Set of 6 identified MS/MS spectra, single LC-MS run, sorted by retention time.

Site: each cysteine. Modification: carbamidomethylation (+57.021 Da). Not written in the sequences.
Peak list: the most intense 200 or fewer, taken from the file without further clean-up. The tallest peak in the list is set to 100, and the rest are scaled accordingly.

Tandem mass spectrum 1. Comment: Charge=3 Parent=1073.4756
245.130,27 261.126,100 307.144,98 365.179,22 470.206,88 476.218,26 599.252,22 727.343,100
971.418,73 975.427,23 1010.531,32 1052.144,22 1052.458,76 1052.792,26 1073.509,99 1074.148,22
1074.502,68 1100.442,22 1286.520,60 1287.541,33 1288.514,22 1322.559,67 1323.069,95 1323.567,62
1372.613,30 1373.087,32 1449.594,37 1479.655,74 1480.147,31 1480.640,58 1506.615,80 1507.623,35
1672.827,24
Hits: {"LM[Oxidation]SQVSNAARPWSMHGYWEEDKEYCK": "90%"}
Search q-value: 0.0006 | Residues whose order the peaks leave open: L1-M2, S3-Q4, S6-H15, E20-D21, C25-K26
What each peak is:
307.144: y2
470.206: y3
599.252: y4
727.343: y5
971.418: y7
1100.442: y8
1286.520: y9
1449.594: y10
1506.615: y11
1322.559: y21^2
1479.655: y24^2
261.126: b2
476.218: b4
1010.531: b10-CH4SO
1052.144: precursor-CH4SO^3
1323.069: y21^2 iso1
1323.567: y21^2 iso2
1480.147: y24^2 iso1
1480.640: y24^2 iso2
1507.623: y11 iso1

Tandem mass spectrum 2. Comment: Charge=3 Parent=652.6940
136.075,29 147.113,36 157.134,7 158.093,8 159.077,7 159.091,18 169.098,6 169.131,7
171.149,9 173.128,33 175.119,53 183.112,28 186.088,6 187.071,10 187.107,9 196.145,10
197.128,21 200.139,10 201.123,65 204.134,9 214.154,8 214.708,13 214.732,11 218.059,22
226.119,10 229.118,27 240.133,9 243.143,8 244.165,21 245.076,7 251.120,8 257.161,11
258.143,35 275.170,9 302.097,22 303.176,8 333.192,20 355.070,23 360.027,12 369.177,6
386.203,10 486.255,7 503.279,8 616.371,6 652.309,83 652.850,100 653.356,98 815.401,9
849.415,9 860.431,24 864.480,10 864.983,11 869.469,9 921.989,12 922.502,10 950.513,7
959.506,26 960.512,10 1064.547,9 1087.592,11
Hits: {"LDGEVNKLKVDELVEQK": "99%"}
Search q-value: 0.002 | Residues whose order the peaks leave open: G3-L8, D11-E12, V14-E15
What each peak is:
147.113: y1
275.170: y2
503.279: y4
616.371: y5
860.431: y7
959.506: y8
1087.592: y9
864.480: y15^2
921.989: y16^2
229.118: b2
869.469: b8
257.161: y2-H2O
386.203: y3-H2O
486.255: y4-NH3
243.143: y4-H2O^2
201.123: a2
258.143: a3
302.097: int DGE
864.983: y15^2 iso1
960.512: y8 iso1

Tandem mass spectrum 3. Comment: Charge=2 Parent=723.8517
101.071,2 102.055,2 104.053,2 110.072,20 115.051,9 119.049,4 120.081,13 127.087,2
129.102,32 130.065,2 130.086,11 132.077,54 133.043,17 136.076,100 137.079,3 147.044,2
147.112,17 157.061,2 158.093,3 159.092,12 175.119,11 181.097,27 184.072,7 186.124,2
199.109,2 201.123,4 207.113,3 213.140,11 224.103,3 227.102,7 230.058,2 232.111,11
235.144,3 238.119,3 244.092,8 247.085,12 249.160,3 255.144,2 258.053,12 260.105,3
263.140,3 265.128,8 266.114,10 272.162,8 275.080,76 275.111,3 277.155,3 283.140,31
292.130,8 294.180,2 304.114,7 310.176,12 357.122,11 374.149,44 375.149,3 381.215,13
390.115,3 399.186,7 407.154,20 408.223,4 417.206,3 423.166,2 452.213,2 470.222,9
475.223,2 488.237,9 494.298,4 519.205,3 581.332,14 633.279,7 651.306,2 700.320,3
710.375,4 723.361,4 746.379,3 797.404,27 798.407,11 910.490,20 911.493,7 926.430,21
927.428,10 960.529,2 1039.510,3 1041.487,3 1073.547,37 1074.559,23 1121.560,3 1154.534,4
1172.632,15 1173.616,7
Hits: {"NCVYISESLAYK": "99%"}
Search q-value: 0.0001 | Residues whose order the peaks leave open: N1-C2
What each peak is:
147.112: y1
310.176: y2
381.215: y3
494.298: y4
581.332: y5
710.375: y6
797.404: y7
910.490: y8
1073.547: y9
1172.632: y10
275.080: b2
374.149: b3
129.102: y1-H2O
130.086: y1-NH3
258.053: b2-NH3
357.122: b3-NH3
519.205: b4-H2O
633.279: b5-NH3
247.085: a2
201.123: int IS
232.111: int CV-CO
235.144: int VY-CO
249.160: int YI-CO
260.105: int CV
263.140: int VY
272.162: int SLA
277.155: int YI
304.114: int SES
102.055: imm(E)
133.043: imm(C(cam))
136.076: imm(Y)
137.079: imm(Y) iso1
375.149: b3 iso1
798.407: y7 iso1
911.493: y8 iso1
1074.559: y9 iso1

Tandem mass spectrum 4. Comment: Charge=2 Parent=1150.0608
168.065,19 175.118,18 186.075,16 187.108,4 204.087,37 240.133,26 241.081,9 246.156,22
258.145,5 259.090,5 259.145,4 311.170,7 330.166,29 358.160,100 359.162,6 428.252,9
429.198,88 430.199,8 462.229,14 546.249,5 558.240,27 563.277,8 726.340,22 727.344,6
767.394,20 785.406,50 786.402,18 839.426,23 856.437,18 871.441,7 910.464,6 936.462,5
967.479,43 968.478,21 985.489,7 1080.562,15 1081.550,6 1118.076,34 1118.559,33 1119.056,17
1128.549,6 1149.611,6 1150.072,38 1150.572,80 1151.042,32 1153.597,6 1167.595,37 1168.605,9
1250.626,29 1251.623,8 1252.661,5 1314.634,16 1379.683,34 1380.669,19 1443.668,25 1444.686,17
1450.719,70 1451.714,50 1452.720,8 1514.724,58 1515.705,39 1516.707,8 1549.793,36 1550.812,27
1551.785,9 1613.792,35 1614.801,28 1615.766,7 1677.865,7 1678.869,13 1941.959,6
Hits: {"[Acetyl]-TDVAEKVAEM[Oxidation]SLGALYTSEAR": "99%"}
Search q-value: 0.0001 | Residues whose order the peaks leave open: T1-D2, S18-E19
What each peak is:
175.118: y1
246.156: y2
462.229: y4
563.277: y5
726.340: y6
839.426: y7
910.464: y8
967.479: y9
1080.562: y10
1167.595: y11
1314.634: y12
1443.668: y13
1514.724: y14
1613.792: y15
871.441: y16^2
1941.959: y18
259.090: b2
358.160: b3
429.198: b4
558.240: b5
785.406: b7
856.437: b8
985.489: b9
546.249: y5-NH3
1379.683: y13-CH4SO
1450.719: y14-CH4SO
1549.793: y15-CH4SO
241.081: b2-H2O
767.394: b7-H2O
330.166: a3
240.133: int EK-H2O
258.145: int EK
428.252: int VAEK
359.162: b3 iso1
430.199: b4 iso1
727.344: y6 iso1
968.478: y9 iso1
1168.605: y11 iso1
1451.714: y14-CH4SO iso1
1452.720: y14-CH4SO iso2
1614.801: y15 iso1

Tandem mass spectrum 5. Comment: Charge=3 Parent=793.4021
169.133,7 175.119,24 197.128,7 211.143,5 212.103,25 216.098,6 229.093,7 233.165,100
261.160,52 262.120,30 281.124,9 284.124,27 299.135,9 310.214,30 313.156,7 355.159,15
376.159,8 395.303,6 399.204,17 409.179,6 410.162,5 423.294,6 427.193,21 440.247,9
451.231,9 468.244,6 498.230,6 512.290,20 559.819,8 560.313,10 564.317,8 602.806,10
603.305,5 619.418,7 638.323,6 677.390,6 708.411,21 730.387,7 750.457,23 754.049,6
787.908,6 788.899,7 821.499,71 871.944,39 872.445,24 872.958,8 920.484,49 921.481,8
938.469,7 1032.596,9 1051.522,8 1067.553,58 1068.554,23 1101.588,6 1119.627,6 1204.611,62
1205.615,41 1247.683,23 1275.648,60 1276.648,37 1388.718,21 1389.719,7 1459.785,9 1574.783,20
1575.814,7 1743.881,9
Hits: {"FLFNNPADALAHFNEIIFER": "99%"}
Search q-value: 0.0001 | Residues whose order the peaks leave open: F1-L2, F3-N5, P6-A7, N14-E15, F18-E19
What each peak is:
175.119: y1
451.231: y3
564.317: y4
677.390: y5
920.484: y7
1067.553: y8
1204.611: y9
602.806: y9^2
1275.648: y10
638.323: y10^2
1388.718: y11
1459.785: y12
730.387: y12^2
1574.783: y13
787.908: y13^2
871.944: y15^2
261.160: b2
233.165: a2
212.103: int NP
229.093: int NN
262.120: int FN
284.124: int PAD
355.159: int PADA
376.159: int FNN
468.244: int PADAL
603.305: y9^2 iso1
872.445: y15^2 iso1
921.481: y7 iso1
1068.554: y8 iso1
1205.615: y9 iso1
1276.648: y10 iso1
1389.719: y11 iso1

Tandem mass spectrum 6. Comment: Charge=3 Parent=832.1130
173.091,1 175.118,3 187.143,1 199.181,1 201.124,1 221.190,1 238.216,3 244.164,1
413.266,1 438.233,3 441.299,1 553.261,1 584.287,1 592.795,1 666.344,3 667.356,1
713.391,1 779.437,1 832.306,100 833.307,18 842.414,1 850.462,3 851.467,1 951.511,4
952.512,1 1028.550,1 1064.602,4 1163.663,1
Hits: {"GGLEGDNKAGLTAFVLTALIDSGFK": "90%"}
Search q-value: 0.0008 | Residues whose order the peaks leave open: G1-A13, S22-K25
What each peak is:
438.233: y4
553.261: y5
666.344: y6
779.437: y7
850.462: y8
951.511: y9
1064.602: y10
1163.663: y11
592.795: b13^2
584.287: b13-NH3^2
173.091: int TA
851.467: y8 iso1
952.512: y9 iso1

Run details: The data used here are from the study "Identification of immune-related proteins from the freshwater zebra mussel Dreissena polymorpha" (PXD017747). Origin (species): Dreissena polymorpha. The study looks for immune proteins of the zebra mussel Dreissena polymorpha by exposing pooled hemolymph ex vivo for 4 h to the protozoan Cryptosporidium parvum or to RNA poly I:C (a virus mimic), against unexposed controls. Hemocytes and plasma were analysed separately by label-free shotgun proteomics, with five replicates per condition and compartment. Proteolytic enzyme: trypsin. Acquisition instrument: Q Exactive HF.